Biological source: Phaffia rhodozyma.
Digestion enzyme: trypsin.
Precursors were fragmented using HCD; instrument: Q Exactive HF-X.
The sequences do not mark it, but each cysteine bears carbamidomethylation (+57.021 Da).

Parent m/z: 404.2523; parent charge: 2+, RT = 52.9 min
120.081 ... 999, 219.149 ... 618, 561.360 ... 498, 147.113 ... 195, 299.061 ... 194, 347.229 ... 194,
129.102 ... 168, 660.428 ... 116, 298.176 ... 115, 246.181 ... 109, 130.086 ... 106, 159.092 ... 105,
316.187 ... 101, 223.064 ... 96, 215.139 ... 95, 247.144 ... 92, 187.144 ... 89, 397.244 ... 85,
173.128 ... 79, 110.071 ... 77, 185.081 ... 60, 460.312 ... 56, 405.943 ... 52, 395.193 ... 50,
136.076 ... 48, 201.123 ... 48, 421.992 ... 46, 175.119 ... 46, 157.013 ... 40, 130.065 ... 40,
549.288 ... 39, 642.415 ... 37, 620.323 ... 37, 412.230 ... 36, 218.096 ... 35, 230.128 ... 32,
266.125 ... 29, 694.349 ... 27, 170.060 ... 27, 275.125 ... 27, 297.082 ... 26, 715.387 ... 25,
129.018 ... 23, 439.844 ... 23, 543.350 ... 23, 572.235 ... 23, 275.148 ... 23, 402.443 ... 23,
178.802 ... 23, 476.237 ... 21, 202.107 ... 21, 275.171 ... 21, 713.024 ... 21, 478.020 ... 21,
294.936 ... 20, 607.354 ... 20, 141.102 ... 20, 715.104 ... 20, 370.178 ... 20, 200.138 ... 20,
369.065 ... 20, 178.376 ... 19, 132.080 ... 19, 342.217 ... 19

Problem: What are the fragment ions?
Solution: 147.113 is y1, 246.181 is y2, 347.229 is y3, 460.312 is y4, 561.360 is y5, 660.428 is y6, 247.144 is b2, 129.102 is y1-18, 130.086 is y1-17, 543.350 is y5-18, 642.415 is y6-18, 219.149 is a2, 173.128 is internal-VT-28, 187.144 is internal-TI-28, 201.123 is internal-VT, 215.139 is internal-TI, 298.176 is internal-TIT-18, 316.187 is internal-TIT, 120.081 is imm. F

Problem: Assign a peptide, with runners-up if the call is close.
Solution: FVTITVK
Match probability: 0.99
Other possibilities: -

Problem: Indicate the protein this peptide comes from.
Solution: Arginine biosynthesis bifunctional protein ArgJ, mitochondrial (A0A0F7SVU0), residues 334 to 340.

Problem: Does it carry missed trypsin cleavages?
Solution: Missed cleavages: none.